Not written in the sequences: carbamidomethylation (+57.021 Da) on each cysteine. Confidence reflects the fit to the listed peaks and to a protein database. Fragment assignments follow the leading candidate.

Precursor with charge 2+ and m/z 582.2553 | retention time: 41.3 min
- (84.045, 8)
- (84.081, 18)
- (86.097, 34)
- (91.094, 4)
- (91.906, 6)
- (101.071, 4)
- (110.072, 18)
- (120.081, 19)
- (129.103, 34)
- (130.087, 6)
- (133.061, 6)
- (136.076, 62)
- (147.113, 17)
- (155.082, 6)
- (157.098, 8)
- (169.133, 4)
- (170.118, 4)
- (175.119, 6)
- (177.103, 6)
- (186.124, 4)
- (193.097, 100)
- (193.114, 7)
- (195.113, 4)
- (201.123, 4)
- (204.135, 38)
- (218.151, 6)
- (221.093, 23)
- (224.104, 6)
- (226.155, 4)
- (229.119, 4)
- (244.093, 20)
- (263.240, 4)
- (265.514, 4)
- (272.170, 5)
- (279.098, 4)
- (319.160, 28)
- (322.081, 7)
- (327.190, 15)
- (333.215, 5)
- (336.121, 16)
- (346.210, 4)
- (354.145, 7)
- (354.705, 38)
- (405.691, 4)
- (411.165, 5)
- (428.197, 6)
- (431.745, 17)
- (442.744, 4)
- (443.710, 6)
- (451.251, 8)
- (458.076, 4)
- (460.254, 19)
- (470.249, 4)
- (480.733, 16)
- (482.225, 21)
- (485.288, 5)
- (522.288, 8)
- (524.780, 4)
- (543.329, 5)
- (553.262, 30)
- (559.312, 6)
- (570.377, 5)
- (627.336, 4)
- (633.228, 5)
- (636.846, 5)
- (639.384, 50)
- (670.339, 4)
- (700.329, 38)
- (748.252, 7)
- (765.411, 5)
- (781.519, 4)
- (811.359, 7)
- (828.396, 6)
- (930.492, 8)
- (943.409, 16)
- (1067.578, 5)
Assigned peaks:
| m/z | ion |
|---|---|
| 193.097 | a2 |
| 136.076 | imm(Y) |
| 204.135 | y2 |
| 700.329 | y6 |
| 129.103 | y1-H2O |
| 553.262 | y5 |
| 319.160 | y3 |
| 221.093 | b2 |
| 482.225 | y4 |
| 244.093 | int N[+0.9840]Q |
| 120.081 | imm(F) |
| 84.081 | imm(K-NH3) |
| 147.113 | y1 |
| 943.409 | y8 |
| 336.121 | b3 |
| 84.045 | imm(Q-NH3) |
| 811.359 | y7-NH3 |
| 828.396 | y7 |
| 130.087 | y1-NH3 |
| 279.098 | int YN[+0.9840] |
| 101.071 | imm(Q) |
| 186.124 | y2-H2O |
| 405.691 | y7-H2O 2+ |
Putative peptide: GYN[+0.9840]QFAYDGK - 99%
Elemental formula: C53H70N12O18; Calculated monoisotopic mass: 1162.4931 Da; Precursor mass error: +2.5 ppm; Matched intensity: 54%

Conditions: Sample species: Homo sapiens. Sample details: strain: U2OS; extract: His10-SUMO-2 conjugate purification (denaturing). Which fragmentation method? HCD.